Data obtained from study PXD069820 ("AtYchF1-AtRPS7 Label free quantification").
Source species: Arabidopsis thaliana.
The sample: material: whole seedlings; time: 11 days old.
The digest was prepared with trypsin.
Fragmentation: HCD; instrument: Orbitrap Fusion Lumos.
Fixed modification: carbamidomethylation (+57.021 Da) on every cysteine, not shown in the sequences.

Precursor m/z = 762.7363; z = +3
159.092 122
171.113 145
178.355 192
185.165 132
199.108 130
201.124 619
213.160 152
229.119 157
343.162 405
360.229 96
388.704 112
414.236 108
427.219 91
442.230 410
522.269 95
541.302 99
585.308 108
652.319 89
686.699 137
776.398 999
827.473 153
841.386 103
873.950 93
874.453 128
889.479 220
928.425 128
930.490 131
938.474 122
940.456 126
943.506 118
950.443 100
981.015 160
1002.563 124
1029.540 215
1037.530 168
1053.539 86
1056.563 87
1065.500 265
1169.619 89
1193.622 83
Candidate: DLPTLDDSLADKLLPGCTTLK - 90%
Mods: only the fixed ones
Calculated mass: 2285.1825 Da
Precursor error: +2.0 ppm
Matched intensity: 49%
Precursor neutral mass: 2285.187 Da
Order taken from the database: D1-L2, D6-K12, P15-K21
Assigned peaks: 776.398 [y7+]; 388.704 [y7++]; 889.479 [y8+ +L]; 1002.563 [y9+ +L]; 873.950 [y16++]; 930.490 [y17++ +L]; 981.015 [y18++ +T]; 1029.540 [y19++ +P]; 686.699 [y19+++]; 229.119 [b2+ +DL]; 427.219 [b4+ +PT]; 201.124 [a2+]; 171.113 [internal PT-CO]; 199.108 [internal PT]; 874.453 [y16++ iso1]